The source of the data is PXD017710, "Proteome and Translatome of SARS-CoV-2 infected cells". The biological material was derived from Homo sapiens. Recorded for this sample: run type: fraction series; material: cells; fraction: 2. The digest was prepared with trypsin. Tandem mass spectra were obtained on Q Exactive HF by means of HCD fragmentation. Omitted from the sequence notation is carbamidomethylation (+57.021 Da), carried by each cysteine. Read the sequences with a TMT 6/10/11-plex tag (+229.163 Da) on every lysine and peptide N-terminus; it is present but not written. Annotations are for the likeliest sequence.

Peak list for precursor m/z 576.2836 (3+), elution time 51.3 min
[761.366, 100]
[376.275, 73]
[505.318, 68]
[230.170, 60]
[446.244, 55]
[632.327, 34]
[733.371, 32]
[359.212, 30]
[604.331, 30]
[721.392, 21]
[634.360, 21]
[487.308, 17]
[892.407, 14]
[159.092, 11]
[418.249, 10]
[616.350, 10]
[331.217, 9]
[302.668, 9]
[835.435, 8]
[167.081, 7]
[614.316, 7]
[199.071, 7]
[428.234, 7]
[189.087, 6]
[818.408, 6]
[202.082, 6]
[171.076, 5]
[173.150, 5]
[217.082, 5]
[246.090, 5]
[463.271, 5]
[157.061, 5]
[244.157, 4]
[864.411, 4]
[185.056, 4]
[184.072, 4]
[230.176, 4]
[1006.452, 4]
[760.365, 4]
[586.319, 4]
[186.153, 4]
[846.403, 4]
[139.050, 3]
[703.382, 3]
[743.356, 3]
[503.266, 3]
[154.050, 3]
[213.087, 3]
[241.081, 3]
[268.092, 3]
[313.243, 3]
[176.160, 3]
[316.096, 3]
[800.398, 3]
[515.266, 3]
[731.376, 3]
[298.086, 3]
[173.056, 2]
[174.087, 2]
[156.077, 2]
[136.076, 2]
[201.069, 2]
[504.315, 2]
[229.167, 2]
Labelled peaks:
  376.275 y1 +K
  505.318 y2 +E
  634.360 y3 +E
  721.392 y4 +S
  835.435 y5 +N
  359.212 b1 +E
  446.244 b2 +S
  632.327 b3 +W
  761.366 b4 +E
  892.407 b5 +M
  1006.452 b6 +N
  487.308 y2-H2O
  244.157 y2-H2O(2+)
  616.350 y3-H2O
  703.382 y4-H2O
  818.408 y5-NH3
  428.234 b2-H2O
  614.316 b3-H2O
  743.356 b4-H2O
  331.217 a1
  418.249 a2
  604.331 a3
  733.371 a4
  864.411 a5
  174.087 int. NS-CO
  184.072 int. NS-H2O
  189.087 int. SE-CO
  199.071 int. SE-H2O
  202.082 int. NS
  217.082 int. SE
  246.090 int. MN
  159.092 immonium W
  230.170 intact tag
Assignment: ESWEMNSEEK
Estimated confidence: 99%
Could also be: none in contention
Modified residues: only the fixed ones | Formula: C68[13C]8H117N15[15N]2O26S | Calculated mass: 1725.8285 Da | Error: +0.2 ppm | Explained intensity: 86% | Bonds covered: 9 of 9 | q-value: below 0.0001